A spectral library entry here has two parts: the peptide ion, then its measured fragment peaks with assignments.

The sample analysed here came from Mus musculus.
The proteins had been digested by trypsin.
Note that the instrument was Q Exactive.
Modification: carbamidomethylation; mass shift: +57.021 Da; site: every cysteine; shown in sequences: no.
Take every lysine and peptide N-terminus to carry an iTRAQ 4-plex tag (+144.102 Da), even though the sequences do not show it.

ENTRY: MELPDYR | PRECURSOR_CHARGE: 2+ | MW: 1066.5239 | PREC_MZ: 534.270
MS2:
136.076 [10] (imm Y)
145.108 [8] (intact tag)
158.092 [4] (y1-17)
175.119 [13] (y1)
206.092 [4]
213.087 [3] (internal PD)
226.118 [1]
248.155 [4] (a1)
261.090 [1]
273.167 [2]
276.150 [6] (b1)
278.149 [1]
279.133 [1]
291.215 [3]
303.145 [1]
320.171 [1] (y2-18)
321.155 [9] (y2-17)
338.182 [100] (y2)
348.236 [1]
351.698 [1]
372.236 [2]
376.150 [1] (internal PDY)
377.197 [4] (a2)
404.211 [2]
405.192 [21] (b2)
405.255 [1]
436.183 [1] (y3-17)
443.310 [1]
471.305 [3]
477.279 [4]
490.231 [1]
490.282 [6] (a3)
517.273 [1]
518.276 [21] (b3)
539.277 [1]
550.262 [6] (y4)
559.333 [1]
567.272 [2]
588.311 [2]
615.329 [1] (b4)
663.346 [8] (y5)
698.311 [1]
702.390 [1]
730.357 [12] (b5)
767.334 [2]
774.380 [1] (y6-18)
792.389 [9] (y6)
923.429 [24]
Confidence in the match: 0.99